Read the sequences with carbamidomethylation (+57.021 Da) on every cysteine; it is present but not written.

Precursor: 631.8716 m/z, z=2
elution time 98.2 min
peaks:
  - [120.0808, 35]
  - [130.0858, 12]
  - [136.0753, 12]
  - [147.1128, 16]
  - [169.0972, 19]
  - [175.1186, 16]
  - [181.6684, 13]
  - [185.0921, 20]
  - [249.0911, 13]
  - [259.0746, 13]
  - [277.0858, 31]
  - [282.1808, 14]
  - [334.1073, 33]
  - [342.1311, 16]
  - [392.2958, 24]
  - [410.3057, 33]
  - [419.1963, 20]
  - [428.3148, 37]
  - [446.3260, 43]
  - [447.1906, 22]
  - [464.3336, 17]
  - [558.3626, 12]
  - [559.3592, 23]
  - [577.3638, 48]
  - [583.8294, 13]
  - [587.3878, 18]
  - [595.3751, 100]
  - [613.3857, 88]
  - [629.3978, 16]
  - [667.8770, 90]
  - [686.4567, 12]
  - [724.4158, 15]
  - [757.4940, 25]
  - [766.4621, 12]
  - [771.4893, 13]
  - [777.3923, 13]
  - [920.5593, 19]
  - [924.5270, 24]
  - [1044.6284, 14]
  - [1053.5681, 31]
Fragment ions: immonium F (120.0808), y1-NH3 (130.0858), y1 (147.1128), y5 (587.3878), y7 (771.4893), y10 (1044.6284)
Matches:
1. FATATLALIDVK (0.90)
Mods: none
Precursor mass error: +0.4 ppm
Matched intensity: 10%
From protein: Putative diacyglycerol O-acyltransferase Rv0221 (Rv0221, P9WKB7)
Residues: 238-249
Species: Mycobacterium tuberculosis
Observed mass: 1261.729 Da
Order taken from the database: F1-A2, T3-T5, L6-A7, L8-V11
Apparently also in the isolation window: M(+15.99)EGIIPAIESAHAVAGALK (3+, m/z 632.01): b2 (277.0858), b3 (334.1073), b4 (447.1906), y6 (558.3626), y7 (629.3978), y8 (766.4621), y10 (924.5270), y11 (1053.5681)

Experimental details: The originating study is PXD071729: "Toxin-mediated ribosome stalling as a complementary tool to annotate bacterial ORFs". The biological source of the sample is Mycobacterium tuberculosis H37Rv. Digest: trypsin. Spectrometer: Orbitrap Eclipse.